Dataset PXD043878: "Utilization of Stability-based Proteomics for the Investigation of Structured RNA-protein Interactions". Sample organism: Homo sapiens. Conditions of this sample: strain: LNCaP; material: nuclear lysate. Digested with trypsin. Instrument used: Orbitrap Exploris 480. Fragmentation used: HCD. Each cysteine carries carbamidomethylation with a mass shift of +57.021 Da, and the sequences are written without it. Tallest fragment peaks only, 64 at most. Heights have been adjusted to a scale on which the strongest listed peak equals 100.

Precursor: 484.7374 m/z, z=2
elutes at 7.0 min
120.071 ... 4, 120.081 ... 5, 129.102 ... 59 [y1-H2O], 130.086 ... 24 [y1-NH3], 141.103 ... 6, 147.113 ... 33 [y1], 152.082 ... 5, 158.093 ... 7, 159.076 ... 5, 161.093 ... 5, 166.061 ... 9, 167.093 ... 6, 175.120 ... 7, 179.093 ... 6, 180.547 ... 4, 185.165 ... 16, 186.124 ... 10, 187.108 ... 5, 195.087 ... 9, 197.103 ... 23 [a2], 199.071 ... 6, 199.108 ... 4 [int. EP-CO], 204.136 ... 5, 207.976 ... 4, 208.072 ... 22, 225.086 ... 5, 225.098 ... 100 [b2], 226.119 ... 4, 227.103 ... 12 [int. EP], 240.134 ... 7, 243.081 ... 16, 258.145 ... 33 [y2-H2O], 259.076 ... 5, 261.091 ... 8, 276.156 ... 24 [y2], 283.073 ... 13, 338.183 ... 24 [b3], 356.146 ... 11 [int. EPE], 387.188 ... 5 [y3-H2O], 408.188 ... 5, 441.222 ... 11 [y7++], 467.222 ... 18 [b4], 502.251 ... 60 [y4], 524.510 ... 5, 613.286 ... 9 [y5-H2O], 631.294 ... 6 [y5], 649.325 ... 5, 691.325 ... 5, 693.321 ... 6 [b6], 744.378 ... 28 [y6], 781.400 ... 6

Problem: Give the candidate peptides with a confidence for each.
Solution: SHLEPEEK
Estimated confidence: 99%
Lower-ranked matches: -

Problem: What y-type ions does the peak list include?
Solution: y1, y2, y4, y5, y6 and y7.

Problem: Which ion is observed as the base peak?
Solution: The m/z 225.098 peak is b2, meaning the first 2 residues (SH), charge 1+.

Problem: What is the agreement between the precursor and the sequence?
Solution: Calculation gives m/z 484.7378, hence an error of -0.9 ppm.